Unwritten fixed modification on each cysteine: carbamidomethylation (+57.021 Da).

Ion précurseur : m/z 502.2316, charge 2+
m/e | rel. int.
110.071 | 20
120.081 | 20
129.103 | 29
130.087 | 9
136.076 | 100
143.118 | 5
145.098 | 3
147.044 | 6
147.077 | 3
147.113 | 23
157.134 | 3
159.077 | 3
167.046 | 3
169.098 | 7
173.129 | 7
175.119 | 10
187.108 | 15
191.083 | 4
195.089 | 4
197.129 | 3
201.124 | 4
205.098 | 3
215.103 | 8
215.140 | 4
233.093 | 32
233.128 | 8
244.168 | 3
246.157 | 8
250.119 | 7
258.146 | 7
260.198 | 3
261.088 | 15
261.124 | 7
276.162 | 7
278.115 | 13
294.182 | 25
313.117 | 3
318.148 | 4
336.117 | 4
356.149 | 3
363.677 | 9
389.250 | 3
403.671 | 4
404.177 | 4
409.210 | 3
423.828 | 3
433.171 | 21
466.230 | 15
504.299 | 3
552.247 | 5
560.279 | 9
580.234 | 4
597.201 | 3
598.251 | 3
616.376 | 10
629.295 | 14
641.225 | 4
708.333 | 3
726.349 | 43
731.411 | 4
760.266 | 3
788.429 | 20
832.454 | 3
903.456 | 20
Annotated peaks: {"136.076": "Imm-Y", "726.349": "y6", "129.103": "y1-H2O", "294.182": "y2", "147.113": "y1", "433.171": "internal PYGD", "120.081": "Imm-F", "261.088": "b2-NH3", "466.230": "y4", "629.295": "y5", "278.115": "b2", "130.087": "y1-NH3", "363.677": "y6^2", "233.128": "internal PY-CO", "250.119": "a2", "261.124": "internal PY", "318.148": "internal PYG", "708.333": "y6-H2O", "409.210": "y3"}
Top hit: YNPYGDFK
Chance of being right: 0.99
Modified residues: none
Chemical formula: C48H62N10O14
Share of listed intensity explained: 56%
Bonds covered: 6 of 7

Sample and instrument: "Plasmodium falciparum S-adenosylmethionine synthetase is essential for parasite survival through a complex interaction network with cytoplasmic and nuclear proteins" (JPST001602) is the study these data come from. Conditions of this sample: organism: Plasmodium falciparum; strain: NF54; extract: streptavidin pull-down of biotinylated proteins; method: nanoLC-MS/MS Orbitrap Exploris 480 DDA positive mode. The peptides come from proteins digested with trypsin. The technique used to fragment the peptides was HCD.